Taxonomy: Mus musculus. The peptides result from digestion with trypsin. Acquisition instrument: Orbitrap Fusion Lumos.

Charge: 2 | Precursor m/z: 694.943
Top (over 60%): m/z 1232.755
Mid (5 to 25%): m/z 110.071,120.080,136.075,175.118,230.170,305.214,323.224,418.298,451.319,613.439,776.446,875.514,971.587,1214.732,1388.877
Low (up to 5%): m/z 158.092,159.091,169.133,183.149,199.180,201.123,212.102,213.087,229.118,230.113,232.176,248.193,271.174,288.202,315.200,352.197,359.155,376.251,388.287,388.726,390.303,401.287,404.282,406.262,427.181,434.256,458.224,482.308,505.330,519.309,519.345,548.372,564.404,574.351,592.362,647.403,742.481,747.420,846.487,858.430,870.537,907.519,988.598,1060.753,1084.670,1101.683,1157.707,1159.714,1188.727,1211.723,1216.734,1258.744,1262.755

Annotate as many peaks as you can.
y(1)	175.118
y(2)	288.202
y(3)	401.287
y(5)	613.439
y(6)	742.481
y(7)	870.537
y(8)	971.587
b(1)	418.298
b(2)	519.345
b(3)	647.403
b(4)	776.446
b(5)	875.514
b(6)	988.598
b(7)	1101.683
y(1)-NH3	158.092
y(2)-NH3	271.174
a(1)	390.303
precursor	1388.877
internal-TQE	359.155
internal-TQEV	458.224
tag ion	305.214

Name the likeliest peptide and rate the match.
{"[TMTpro]-LTQEVLLLR": 0.99}

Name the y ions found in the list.
y1, y2, y3, y5, y6, y7 and y8.

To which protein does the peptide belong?
Myomegalin (Pde4dip, Q80YT7), residues 832 to 840.

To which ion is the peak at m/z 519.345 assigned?
Assignment for m/z 519.345: b(2), i.e. the first 2 residues (LT), charge 1+.